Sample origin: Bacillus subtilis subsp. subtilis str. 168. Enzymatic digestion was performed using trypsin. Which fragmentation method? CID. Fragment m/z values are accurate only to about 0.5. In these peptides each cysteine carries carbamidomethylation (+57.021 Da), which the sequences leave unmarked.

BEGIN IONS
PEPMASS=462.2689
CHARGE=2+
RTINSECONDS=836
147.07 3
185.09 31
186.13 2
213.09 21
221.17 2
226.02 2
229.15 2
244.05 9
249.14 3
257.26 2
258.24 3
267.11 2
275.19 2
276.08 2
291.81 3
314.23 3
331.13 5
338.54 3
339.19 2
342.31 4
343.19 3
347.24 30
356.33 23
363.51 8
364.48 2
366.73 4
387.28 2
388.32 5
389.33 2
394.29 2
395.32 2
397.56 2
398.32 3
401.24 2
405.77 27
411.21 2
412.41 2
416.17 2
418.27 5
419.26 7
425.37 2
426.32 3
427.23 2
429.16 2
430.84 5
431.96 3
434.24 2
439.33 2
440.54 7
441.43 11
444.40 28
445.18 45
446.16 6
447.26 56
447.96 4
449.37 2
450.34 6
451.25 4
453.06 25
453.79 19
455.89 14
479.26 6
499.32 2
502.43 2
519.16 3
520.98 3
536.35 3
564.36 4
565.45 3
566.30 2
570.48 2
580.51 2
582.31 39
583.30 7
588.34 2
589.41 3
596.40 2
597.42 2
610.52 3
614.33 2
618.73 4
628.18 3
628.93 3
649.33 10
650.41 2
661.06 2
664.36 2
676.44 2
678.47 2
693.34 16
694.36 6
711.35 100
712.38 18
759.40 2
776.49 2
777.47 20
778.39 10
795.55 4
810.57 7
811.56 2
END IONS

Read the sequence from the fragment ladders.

Precursor m/z 462.2689, charge 2+, neutral mass 922.523 Da.

Beginning at water plus a proton (19.018), read the y ions from the C-terminus:
y1 147.07: +128.05 = K/Q
y3 388.32: +241.25 = tentatively K/Q + L/I, order unknown
y4 445.18: +56.86 = G
y5 582.31: +137.13 = H
y6 711.35: +129.04 = E
From the final y ion to the whole peptide (MH+): 212.18 = tentatively D + P, or L/I + V, order unknown

Take a proton (1.007) as the start and read the b series from the N-terminus:
b2 213.09: +212.08 = tentatively D + P, or L/I + V, order unknown
b3 342.31: +129.22 = E
b4 479.26: +136.95 = H
b5 536.35: +57.09 = G
b6 649.33: +112.98 = L/I
b7 777.47: +128.14 = K/Q
Gap between the last b ion and the whole peptide (MH+, less water): 128.05 = K/Q

Partial sequence: [gap 212.08]EHGL(K/Q)(K/Q). Mass does not tell L from I, so L stands for either.

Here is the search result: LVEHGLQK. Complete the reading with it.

LV accounts for the 212.08 gap (calc. 212.152).
The whole peptide comes to 922.524 Da, against 922.523 measured.

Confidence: 0.99
Peak annotations:
- 711.35: y6
- 445.18: y4
- 582.31: y5
- 185.09: a2
- 347.24: y6-H2O²⁺
- 405.77: y7²⁺
- 453.06: precursor-H2O²⁺
- 356.33: y6²⁺
- 213.09: b2
- 777.47: b7
- 712.38: y6 isotope
- 693.34: y6-H2O
- 649.33: b6
- 778.39: b7 isotope
- 583.30: y5 isotope
- 479.26: b4
- 446.16: y4 isotope
- 388.32: y3
- 342.31: b3
- 147.07: y1
- 536.35: b5
- 314.23: a3
- 650.41: b6 isotope